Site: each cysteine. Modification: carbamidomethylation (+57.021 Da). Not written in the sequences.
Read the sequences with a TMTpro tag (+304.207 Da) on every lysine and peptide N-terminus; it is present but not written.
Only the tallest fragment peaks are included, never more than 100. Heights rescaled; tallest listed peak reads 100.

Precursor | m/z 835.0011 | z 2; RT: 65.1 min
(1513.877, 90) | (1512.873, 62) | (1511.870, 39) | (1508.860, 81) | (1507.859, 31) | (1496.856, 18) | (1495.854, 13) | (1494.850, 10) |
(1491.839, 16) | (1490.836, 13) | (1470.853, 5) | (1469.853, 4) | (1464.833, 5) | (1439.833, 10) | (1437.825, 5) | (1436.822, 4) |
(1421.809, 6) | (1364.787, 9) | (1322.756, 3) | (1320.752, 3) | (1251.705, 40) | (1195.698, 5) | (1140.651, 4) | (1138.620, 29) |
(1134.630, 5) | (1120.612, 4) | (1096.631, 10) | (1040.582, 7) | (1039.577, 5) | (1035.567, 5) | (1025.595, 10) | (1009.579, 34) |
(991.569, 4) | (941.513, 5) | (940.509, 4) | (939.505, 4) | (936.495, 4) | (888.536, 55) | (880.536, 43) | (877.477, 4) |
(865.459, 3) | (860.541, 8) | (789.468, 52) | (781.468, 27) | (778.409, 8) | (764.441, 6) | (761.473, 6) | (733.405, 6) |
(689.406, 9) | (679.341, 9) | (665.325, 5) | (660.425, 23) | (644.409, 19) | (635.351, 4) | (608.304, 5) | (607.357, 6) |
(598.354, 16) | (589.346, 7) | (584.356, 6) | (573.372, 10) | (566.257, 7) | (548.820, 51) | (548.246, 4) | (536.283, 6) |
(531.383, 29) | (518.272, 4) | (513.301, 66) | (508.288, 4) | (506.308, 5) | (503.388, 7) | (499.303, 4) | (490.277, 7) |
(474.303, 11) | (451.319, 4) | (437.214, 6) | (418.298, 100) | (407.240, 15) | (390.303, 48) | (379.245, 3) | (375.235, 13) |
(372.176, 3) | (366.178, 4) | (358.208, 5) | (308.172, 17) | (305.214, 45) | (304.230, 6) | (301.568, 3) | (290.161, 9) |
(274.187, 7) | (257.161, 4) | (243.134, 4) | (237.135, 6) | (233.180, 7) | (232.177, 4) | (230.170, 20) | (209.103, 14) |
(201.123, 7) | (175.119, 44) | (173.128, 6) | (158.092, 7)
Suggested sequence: LIEEVHAVVTVR
Est. probability: 0.99
Monoisotopic mass: 1667.9895 Da; Error: -1.1 ppm; Matched intensity: 60%; Backbone bonds with an ion: 11 of 11; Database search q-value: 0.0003; Protein: AP-2 complex subunit sigma (Ap2s1, P62744); Residues: 31-42; Observed mass: 1667.988 Da; Order taken from the database: none
Identified fragments:
  158.092 y1-NH3
  173.128 internal-VT-CO
  175.119 y1
  201.123 internal-VT
  209.103 internal-HA
  237.135 internal-VH
  243.134 internal-IE
  257.161 y2-NH3
  274.187 y2
  305.214 cleaved tag
  308.172 internal-VHA
  358.208 y3-NH3
  366.178 internal-EVH
  372.176 internal-IEE
  375.235 y3
  390.303 a1
  407.240 internal-VHAV
  418.298 b1
  437.214 internal-EVHA
  474.303 y4
  503.388 a2
  513.301 b6^2+
  531.383 b2
  548.820 b7^2+
  573.372 y5
  589.346 b8-H2O^2+
  598.354 b8^2+
  644.409 y6
  660.425 b3
  689.406 b10-H2O^2+
  761.473 a4
  764.441 y7-NH3
  781.468 y7
  789.468 b4
  860.541 a5
  880.536 y8
  888.536 b5
  991.569 y9-H2O
  1009.579 y9
  1025.595 b6
  1096.631 b7
  1120.612 y10-H2O
  1138.620 y10
  1195.698 b8
  1251.705 y11

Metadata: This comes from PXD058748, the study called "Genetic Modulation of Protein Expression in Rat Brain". The biological material was derived from Rattus norvegicus. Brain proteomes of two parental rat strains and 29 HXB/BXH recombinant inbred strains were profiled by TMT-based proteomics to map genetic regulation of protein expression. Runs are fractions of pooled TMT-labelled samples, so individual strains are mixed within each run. Recorded for this sample: material: whole brain. Protease used: trypsin. MS/MS on Orbitrap Fusion, fragmentation by HCD.